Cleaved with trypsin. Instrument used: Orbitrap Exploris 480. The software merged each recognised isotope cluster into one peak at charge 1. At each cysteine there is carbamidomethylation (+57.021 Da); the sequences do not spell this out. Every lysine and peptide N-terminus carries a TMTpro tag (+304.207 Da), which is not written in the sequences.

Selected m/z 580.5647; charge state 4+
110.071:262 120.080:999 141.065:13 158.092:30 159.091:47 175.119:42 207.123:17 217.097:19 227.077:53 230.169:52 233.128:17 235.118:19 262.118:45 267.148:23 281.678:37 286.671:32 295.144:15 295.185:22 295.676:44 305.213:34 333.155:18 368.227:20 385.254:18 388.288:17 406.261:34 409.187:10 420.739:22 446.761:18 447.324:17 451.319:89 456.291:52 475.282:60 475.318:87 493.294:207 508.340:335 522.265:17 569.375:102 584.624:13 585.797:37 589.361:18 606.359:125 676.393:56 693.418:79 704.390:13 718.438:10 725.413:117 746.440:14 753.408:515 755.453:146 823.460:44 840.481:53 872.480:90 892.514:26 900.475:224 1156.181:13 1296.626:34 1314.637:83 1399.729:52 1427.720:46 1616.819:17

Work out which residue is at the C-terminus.
R, that is, arginine.

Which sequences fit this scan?
GLMPHGGTDSGLHWIAPLR
Est. probability: 0.99

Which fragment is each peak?
y(1) (175.119) | y(3) (385.254) | y(4) (456.291) | y(5) (569.375) | y(6) (755.453) | y(7) (892.514) | y(7)^2 (446.761) | y(15) (1616.819) | b(2) (475.318) | b(3) (606.359) | b(5)^2 (420.739) | b(9)^2 (585.797) | b(11) (1314.637) | b(12) (1427.720) | b(13)^3 (522.265) | y(1)-NH3 (158.092) | y(3)-NH3 (368.227) | b(11)-H2O (1296.626) | a(2) (447.324) | a(12) (1399.729) | immonium H (110.071) | immonium W (159.091) | whole tag (305.213)

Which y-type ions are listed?
y1, y3, y4, y5, y6, y7 and y15.

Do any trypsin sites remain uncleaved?
No.